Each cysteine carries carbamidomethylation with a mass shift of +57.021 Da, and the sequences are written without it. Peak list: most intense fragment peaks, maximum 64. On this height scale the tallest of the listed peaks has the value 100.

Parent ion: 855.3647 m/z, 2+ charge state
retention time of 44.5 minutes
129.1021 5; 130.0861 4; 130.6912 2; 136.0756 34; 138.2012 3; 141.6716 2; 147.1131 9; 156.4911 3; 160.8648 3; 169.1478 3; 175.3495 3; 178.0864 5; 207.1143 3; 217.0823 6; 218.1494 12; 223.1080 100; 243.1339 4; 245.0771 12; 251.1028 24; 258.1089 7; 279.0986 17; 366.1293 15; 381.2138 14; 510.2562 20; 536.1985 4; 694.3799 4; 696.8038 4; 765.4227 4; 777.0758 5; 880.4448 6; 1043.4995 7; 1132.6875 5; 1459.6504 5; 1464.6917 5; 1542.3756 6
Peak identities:
223.1080 a2
136.0756 immonium Y
251.1028 b2
510.2562 y4
279.0986 internal YD
366.1293 b3
381.2138 y3
218.1494 y2
245.0771 internal DE
147.1131 y1
1043.4995 y9
258.1089 internal DAA
217.0823 internal DE-CO
880.4448 y8
1459.6504 y13
129.1021 y1-H2O
694.3799 y6
130.0861 y1-NH3
765.4227 y7
243.1339 internal IE
Plausible peptides:
#1 SYDEGDYDAAIEYAK, almost certain, 99%
Mods: none
Monoisotopic mass: 1708.7104 Da
Precursor mass error: +2.6 ppm
Explained intensity: 85%
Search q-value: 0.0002
Precursor neutral mass: 1708.715 Da

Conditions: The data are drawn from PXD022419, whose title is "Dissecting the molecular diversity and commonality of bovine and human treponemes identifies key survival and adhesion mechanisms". Conditions of this sample: organism: Treponema pedis; material: cell pellet. Protein digestion was performed with trypsin. The instrument was Q Exactive.